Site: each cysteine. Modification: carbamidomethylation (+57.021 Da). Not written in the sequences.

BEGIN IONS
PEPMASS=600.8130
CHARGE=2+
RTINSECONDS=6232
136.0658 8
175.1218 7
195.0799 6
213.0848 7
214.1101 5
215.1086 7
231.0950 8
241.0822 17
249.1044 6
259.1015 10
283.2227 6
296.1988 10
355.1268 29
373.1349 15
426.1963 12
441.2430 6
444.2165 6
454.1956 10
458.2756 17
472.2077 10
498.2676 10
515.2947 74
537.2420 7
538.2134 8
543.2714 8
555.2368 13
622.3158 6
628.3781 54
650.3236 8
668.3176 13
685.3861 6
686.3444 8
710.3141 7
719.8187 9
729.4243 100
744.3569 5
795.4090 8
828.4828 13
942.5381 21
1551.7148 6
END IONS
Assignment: EENVTLGPSVR (confidence 99%)
Modifications: none; Calculated monoisotopic mass: 1199.6146 Da; Matched intensity: 72%; Bonds covered: 7 of 10; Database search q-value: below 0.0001; Measured neutral mass: 1199.611 Da; Residues the ladder does not order: P8-V10
Peak labels:
175.1218 → y1 +R
458.2756 → y4 +PSV
515.2947 → y5 +G
628.3781 → y6 +L
729.4243 → y7 +T
828.4828 → y8 +V
942.5381 → y9 +N
373.1349 → b3 +EEN
472.2077 → b4 +V
686.3444 → b6 +TL
441.2430 → y4-NH3
498.2676 → y5-NH3
241.0822 → b2-H2O
355.1268 → b3-H2O
454.1956 → b4-H2O
555.2368 → b5-H2O
668.3176 → b6-H2O
231.0950 → a2

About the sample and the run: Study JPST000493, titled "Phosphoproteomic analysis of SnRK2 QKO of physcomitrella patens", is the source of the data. Sample details: organism: Physcomitrella patens. Enzyme: trypsin. Spectra from TripleTOF 5600.